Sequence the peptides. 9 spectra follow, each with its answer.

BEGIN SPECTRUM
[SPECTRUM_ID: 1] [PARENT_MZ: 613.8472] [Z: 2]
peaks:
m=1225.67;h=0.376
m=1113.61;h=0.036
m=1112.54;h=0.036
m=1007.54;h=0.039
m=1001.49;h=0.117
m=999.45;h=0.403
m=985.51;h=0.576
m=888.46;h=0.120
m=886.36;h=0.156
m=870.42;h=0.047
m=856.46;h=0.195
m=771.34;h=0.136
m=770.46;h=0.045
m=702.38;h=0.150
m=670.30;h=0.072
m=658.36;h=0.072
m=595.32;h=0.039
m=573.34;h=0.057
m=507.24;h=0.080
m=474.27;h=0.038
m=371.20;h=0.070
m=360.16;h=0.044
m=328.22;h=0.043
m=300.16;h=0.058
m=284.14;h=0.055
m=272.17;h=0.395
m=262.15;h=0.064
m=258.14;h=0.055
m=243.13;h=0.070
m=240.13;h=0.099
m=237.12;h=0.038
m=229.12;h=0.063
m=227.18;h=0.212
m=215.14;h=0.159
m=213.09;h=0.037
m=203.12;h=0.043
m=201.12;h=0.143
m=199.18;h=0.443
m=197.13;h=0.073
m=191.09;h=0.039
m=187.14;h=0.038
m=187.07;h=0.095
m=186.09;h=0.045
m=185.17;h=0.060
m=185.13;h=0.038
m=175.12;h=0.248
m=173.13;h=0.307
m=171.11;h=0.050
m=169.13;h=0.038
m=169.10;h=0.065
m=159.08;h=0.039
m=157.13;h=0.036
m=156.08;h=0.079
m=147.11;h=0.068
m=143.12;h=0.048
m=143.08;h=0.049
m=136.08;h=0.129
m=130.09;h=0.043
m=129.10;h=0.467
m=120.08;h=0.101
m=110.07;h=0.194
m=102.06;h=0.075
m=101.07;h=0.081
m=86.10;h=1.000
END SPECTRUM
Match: LKPWEVIADR [99%]
Chemical formula: C57H91N15O15
Calculated mass: 1225.6819 Da
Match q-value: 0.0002
Neutral mass: 1225.680 Da
Assigned peaks: y1 175.12, y4 474.27, y5 573.34, y6 702.38, y7 888.46, y8 985.51, y9 1113.61, IAD internal 300.16, L/I immonium 86.10, E immonium 102.06

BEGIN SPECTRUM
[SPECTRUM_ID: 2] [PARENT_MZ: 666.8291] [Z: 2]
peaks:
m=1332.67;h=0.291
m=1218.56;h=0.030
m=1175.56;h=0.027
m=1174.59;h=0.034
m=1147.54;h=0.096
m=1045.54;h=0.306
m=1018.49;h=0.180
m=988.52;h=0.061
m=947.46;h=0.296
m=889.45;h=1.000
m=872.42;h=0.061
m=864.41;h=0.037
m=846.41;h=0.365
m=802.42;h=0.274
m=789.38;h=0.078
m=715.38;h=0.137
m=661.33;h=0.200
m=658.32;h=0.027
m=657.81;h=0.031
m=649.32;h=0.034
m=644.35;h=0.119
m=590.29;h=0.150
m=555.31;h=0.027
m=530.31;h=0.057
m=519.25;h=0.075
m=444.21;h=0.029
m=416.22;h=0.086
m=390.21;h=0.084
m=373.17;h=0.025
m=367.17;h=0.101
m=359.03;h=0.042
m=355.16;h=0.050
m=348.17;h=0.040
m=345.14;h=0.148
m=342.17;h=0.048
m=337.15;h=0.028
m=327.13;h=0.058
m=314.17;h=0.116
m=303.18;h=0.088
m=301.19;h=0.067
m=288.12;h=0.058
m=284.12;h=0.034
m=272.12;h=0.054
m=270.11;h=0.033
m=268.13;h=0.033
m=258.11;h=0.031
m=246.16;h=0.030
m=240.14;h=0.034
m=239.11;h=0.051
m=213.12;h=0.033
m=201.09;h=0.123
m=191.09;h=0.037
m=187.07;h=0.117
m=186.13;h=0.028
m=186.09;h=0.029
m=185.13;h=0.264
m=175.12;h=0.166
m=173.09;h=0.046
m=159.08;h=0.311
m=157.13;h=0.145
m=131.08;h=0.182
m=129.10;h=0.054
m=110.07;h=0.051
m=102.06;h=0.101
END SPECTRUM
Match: SAEGVSSANNIQR [99%]
Chemical formula: C52H89N19O22
Calculated mass: 1331.6430 Da
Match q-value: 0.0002
Neutral mass: 1331.644 Da
Assigned peaks: y1 175.12, y2 303.18, y4 530.31, y5 644.35, y6 715.38, y7 802.42, y8 889.45, y9 988.52, y10 1045.54, y11 1174.59, b2 159.08, b3 288.12, b4 345.14, b5 444.21, y8-17 872.42, b3-18 270.11, b4-18 327.13, a2 131.08, a5 416.22, precursor-17^2 658.32, AE-28 internal 173.09, AN internal 186.09, EG internal 187.07, AE internal 201.09, AEG internal 258.11, EGVS internal 373.17, E immonium 102.06

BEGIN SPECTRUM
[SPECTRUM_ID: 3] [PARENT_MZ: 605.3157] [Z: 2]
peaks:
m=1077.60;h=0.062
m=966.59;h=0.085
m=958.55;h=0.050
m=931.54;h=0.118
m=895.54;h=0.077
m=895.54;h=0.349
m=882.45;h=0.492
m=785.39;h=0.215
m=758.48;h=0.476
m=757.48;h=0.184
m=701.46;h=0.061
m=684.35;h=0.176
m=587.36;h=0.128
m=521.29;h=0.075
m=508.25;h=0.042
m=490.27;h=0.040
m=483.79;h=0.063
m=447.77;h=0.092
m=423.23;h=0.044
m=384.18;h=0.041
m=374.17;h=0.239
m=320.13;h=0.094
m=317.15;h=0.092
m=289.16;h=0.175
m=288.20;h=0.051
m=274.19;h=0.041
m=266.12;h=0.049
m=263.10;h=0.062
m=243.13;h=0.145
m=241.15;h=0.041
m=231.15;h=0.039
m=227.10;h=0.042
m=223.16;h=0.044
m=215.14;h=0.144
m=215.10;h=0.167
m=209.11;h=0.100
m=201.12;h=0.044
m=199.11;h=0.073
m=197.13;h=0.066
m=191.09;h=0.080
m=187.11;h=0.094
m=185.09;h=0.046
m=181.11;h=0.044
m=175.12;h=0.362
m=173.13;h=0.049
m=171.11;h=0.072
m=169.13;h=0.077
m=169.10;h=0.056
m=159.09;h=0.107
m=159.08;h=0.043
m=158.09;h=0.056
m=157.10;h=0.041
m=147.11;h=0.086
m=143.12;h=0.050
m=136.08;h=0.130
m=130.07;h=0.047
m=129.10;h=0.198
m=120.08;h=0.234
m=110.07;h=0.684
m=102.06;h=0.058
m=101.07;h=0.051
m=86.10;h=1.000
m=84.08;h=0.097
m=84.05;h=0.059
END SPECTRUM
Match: VDLPTYAFQR [99%]
Chemical formula: C56H84N14O16
Calculated mass: 1208.6190 Da
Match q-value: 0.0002
Neutral mass: 1208.617 Da
Assigned peaks: y1 175.12, y4 521.29, y5 684.35, y6 785.39, y7 882.45, b2 215.10, y1-17 158.09, a2 187.11, Q-17 immonium 84.05, L/I immonium 86.10, Q immonium 101.07, F immonium 120.08, Y immonium 136.08

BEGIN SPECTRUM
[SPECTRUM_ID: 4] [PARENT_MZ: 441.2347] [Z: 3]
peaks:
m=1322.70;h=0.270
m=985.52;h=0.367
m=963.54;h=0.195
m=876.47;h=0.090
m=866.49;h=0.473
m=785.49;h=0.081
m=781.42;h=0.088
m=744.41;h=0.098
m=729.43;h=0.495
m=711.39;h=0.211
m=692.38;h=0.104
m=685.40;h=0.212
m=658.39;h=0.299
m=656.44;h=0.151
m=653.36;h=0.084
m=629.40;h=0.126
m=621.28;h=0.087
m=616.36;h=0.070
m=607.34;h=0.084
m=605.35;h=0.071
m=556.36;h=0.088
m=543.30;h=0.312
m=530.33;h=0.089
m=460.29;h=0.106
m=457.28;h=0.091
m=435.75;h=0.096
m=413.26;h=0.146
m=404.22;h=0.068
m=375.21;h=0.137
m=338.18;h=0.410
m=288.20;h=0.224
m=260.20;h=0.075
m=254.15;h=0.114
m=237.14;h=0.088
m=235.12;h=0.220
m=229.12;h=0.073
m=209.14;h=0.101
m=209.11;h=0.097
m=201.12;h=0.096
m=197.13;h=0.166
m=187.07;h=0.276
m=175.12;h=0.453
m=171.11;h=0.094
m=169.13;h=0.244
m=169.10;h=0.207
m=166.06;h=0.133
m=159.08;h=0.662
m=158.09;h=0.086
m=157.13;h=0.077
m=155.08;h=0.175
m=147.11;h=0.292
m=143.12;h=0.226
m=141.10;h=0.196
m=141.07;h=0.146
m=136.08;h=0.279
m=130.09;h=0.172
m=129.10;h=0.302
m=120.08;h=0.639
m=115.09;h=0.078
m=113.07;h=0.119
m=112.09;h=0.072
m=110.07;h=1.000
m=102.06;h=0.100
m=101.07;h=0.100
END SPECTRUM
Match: DAATPHAGAIELR [99%]
Chemical formula: C56H92N18O19
Calculated mass: 1320.6786 Da
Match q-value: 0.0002
Neutral mass: 1320.682 Da
Assigned peaks: y1 175.12, y2 288.20, y4 530.33, y6 658.39, y7 729.43, y8 866.49, y9 963.54, b2 187.07, y1-17 158.09, a2 159.08, E immonium 102.06, H immonium 110.07, R-17 immonium 112.09

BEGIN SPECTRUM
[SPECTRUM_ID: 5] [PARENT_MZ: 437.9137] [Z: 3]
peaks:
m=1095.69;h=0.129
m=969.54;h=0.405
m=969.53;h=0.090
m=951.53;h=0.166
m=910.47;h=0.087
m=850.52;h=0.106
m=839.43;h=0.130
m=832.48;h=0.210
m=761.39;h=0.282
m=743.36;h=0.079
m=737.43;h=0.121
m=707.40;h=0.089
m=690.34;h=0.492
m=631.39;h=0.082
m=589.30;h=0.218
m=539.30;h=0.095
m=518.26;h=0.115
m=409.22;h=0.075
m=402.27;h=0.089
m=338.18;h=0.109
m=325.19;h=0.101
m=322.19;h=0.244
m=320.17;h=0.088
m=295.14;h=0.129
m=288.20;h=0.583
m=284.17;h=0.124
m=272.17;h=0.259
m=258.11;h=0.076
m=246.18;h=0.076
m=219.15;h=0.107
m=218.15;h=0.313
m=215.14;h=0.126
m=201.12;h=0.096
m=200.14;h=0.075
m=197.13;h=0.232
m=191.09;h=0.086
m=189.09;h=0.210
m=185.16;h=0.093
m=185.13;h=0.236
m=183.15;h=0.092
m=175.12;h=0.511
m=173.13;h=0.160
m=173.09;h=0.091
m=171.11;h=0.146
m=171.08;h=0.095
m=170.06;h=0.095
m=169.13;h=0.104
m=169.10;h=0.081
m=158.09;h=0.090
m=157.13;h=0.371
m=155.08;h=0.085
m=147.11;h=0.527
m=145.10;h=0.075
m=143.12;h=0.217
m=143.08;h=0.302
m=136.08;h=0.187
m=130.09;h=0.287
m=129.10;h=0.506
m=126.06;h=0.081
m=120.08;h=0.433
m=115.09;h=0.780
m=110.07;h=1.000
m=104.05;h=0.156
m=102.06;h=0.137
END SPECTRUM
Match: AASLHSTLEAIAK [99%]
Chemical formula: C57H98N16O19
Calculated mass: 1310.7194 Da
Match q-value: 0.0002
Neutral mass: 1310.719 Da
Assigned peaks: y1 147.11, y2 218.15, y4 402.27, y8 832.48, y9 969.53, b2 143.08, b9 910.47, y1-18 129.10, y1-17 130.09, y2-18 200.14, y2-17 201.12, y9-18 951.53, b4-18 325.19, a2 115.09, SLH-18 internal 320.17, SLH internal 338.18, ASLH internal 409.22, E immonium 102.06, H immonium 110.07

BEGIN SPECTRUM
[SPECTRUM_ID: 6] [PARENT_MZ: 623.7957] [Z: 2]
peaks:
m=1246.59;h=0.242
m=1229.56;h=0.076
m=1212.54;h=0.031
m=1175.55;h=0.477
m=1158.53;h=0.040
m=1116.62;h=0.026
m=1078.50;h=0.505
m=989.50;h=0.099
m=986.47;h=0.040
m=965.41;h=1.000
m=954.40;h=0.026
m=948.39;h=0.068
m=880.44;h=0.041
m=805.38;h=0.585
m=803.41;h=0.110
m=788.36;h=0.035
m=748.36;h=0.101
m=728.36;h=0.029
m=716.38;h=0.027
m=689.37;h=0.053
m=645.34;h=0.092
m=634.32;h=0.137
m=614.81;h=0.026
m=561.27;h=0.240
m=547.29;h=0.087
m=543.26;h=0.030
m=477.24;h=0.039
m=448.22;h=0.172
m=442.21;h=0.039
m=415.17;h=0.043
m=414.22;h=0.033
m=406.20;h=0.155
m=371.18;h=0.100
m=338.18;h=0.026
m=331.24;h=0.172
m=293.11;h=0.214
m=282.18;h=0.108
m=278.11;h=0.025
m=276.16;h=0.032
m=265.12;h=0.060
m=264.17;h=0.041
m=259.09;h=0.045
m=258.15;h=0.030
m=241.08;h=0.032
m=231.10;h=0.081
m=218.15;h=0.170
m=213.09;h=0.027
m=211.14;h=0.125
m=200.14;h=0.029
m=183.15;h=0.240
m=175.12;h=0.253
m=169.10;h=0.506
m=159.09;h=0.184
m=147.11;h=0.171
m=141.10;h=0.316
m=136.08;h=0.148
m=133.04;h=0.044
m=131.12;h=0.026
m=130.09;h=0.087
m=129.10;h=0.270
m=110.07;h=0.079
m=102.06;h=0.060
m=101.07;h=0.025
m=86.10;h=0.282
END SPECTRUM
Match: APLC[+57.0215]GNSVGTDR [99%]
Chemical formula: C49H83N17O19S
Calculated mass: 1245.5772 Da
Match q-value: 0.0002
Neutral mass: 1245.577 Da
Assigned peaks: y1 175.12, y4 448.22, y5 547.29, y6 634.32, y7 748.36, y8 805.38, y9 965.41, y10 1078.50, y11 1175.55, b2 169.10, b3 282.18, b4 442.21, y8-17 788.36, y9-17 948.39, y11-17 1158.53, b3-18 264.17, a2 141.10, a4 414.22, precursor 1246.59, PL-28 internal 183.15, PL internal 211.14, VGT internal 258.15, PLC[+57.0215] internal 371.18, L/I immonium 86.10, C(cam) immonium 133.04

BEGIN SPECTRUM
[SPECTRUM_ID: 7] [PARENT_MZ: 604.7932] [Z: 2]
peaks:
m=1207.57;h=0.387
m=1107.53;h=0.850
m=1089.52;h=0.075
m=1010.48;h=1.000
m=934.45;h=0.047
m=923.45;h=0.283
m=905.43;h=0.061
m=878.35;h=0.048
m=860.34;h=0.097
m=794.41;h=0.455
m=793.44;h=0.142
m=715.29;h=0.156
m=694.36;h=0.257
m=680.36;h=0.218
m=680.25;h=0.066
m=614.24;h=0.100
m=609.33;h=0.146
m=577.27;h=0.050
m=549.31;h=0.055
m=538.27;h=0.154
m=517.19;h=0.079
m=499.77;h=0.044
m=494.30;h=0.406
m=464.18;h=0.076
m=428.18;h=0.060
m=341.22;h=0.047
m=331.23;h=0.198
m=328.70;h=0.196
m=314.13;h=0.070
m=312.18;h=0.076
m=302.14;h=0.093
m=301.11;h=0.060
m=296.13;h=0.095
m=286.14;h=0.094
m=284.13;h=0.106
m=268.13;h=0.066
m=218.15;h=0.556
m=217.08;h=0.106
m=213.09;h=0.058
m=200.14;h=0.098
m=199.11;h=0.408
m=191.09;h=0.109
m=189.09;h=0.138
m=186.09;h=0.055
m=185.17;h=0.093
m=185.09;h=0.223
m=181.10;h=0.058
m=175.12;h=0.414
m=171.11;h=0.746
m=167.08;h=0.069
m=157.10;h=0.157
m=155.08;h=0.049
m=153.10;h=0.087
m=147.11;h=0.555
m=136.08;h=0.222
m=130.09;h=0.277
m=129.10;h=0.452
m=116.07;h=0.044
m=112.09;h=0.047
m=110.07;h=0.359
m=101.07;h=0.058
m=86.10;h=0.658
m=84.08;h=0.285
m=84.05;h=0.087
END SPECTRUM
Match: TPSENADYLAK [99%]
Chemical formula: C52H81N13O20
Calculated mass: 1207.5721 Da
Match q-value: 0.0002
Neutral mass: 1207.572 Da
Assigned peaks: y1 147.11, y2 218.15, y3 331.23, y4 494.30, y5 609.33, y6 680.36, y7 794.41, y8 923.45, y9 1010.48, y10 1107.53, b2 199.11, b3 286.14, b7 715.29, b8 878.35, y1-18 129.10, y1-17 130.09, y2-18 200.14, y8-18 905.43, y10-18 1089.52, b2-18 181.10, b3-18 268.13, b8-18 860.34, a2 171.11, PS-28 internal 157.10, PS-18 internal 167.08, PS internal 185.09, NA internal 186.09, SE-28 internal 189.09, SE internal 217.08, PSE-18 internal 296.13, NAD internal 301.11, PSE internal 314.13, PSEN internal 428.18, NADY internal 464.18, PSENAD internal 614.24, E-18 immonium 84.05, K-17 immonium 84.08, L/I immonium 86.10, Y immonium 136.08

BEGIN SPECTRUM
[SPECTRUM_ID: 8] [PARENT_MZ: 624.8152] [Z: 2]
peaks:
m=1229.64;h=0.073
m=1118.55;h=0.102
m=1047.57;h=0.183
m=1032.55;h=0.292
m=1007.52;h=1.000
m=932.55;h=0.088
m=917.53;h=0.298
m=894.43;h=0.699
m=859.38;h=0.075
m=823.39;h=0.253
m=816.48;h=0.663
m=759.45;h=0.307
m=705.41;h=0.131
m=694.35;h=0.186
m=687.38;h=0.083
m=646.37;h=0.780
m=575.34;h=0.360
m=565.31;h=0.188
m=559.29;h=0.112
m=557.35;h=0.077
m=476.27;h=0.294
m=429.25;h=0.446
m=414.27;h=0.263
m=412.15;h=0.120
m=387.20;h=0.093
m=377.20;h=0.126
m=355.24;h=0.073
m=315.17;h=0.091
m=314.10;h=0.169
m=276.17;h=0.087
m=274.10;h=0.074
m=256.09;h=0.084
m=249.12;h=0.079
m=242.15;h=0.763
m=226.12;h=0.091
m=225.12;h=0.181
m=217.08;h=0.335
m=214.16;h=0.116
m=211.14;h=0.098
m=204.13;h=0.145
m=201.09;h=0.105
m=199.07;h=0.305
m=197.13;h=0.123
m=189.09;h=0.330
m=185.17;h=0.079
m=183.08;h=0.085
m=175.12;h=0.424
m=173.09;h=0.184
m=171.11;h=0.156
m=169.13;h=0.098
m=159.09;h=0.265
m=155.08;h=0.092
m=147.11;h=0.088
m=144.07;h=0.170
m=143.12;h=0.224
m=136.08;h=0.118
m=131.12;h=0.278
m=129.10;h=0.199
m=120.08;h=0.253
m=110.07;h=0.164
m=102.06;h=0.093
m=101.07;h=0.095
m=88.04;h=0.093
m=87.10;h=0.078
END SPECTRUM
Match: DTDTGLAVVMAR [99%]
Chemical formula: C51H89N15O19S
Calculated mass: 1247.6180 Da
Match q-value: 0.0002
Neutral mass: 1247.616 Da
Assigned peaks: y1 175.12, y3 377.20, y4 476.27, y5 575.34, y6 646.37, y7 759.45, y8 816.48, y9 917.53, y10 1032.55, b2 217.08, b2-18 199.07, b3-18 314.10, a1 88.04, a2 189.09, GLA internal 242.15, DTG-18 internal 256.09, DTG internal 274.10

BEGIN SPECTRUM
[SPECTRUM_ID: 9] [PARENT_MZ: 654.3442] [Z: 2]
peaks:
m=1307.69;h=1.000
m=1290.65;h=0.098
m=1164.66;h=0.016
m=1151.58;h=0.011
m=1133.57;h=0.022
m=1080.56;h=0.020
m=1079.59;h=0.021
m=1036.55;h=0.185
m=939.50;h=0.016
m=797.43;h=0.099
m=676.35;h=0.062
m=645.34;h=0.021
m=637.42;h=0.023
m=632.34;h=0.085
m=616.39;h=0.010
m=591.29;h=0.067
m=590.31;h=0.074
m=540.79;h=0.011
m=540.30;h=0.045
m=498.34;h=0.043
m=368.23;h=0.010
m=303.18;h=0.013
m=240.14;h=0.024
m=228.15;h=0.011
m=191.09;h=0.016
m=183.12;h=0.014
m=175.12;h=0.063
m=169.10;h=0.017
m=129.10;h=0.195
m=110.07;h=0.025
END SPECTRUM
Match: RAPHVDTGVAER [90%]
Chemical formula: C54H90N20O18
Calculated mass: 1306.6742 Da
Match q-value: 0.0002
Neutral mass: 1306.674 Da
Assigned peaks: y1 175.12, y6 632.34, y11 1151.58, b2 228.15, b6 676.35, b11 1133.57, precursor-18^2 645.34, precursor 1307.69, H immonium 110.07

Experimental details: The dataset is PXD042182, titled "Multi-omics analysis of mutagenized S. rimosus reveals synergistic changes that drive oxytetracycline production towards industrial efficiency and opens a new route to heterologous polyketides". This sample is of Streptomyces rimosus subsp. rimosus origin. Proteins were digested with trypsin. The spectra were recorded on Q Exactive HF. Fragment m/z values are singly charged equivalents where a charge could be assigned, and as recorded otherwise.